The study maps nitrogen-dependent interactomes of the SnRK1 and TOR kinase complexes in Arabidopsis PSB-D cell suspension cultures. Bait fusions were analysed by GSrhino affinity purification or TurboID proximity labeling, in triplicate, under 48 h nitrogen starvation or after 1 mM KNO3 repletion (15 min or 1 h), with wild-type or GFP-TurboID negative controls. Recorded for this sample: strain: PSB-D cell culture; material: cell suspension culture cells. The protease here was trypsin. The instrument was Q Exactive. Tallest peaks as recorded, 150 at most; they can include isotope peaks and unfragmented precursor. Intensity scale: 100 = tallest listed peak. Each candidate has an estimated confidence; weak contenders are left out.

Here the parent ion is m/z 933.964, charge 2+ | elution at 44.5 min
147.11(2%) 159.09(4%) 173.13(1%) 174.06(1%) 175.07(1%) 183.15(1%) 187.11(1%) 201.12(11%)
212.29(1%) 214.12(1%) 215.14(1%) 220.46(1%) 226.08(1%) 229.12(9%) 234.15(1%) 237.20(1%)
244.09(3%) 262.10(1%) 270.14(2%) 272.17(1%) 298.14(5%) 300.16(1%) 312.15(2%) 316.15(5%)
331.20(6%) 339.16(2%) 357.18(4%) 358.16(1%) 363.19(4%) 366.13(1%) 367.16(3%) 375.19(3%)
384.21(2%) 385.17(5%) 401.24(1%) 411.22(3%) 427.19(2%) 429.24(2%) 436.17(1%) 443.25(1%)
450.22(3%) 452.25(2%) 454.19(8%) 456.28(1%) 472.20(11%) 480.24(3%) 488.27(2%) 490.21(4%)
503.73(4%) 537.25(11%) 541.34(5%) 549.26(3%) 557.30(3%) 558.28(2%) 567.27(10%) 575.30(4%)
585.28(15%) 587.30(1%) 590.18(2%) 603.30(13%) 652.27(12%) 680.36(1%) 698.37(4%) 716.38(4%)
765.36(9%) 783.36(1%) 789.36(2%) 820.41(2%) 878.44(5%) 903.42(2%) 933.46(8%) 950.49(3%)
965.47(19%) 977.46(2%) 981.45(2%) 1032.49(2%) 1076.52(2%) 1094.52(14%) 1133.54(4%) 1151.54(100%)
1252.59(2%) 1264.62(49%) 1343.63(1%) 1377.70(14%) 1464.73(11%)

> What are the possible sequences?
- DLSSSLIGESLLDSSSEK - 99%

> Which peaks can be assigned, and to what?
147.11	y1
363.19	y3
450.22	y4
537.25	y5
652.27	y6
765.36	y7
878.44	y8
965.47	y9
1094.52	y10
1151.54	y11
1264.62	y12
1377.70	y13
1464.73	y14
229.12	b2
316.15	b3
490.21	b5
603.30	b6
716.38	b7
1076.52	y10-H2O
1133.54	y11-H2O
567.27	y11-H2O++
298.14	b3-H2O
385.17	b4-H2O
472.20	b5-H2O
585.28	b6-H2O
698.37	b7-H2O
201.12	a2
575.30	a6
175.07	int SS
244.09	int SSS-H2O
262.10	int SSS
300.16	int IGE
375.19	int LSSS
401.24	int SSLI
429.24	int SLLD

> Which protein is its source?
TPR5 (At1g56440, A0A178WG02), residues 71 to 88; it is shared, with other genes numbering 4.

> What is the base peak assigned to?
The peak at m/z 1151.54 is the ion y11, which here means the last 11 residues (GESLLDSSSEK), charge 1+.

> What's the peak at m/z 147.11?
The annotation at m/z 147.11 is y1, which stands for the last residue (K), charge 1+.

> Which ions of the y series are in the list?
y1, y3, y4, y5, y6, y7, y8, y9, y10, y11, y12, y13 and y14.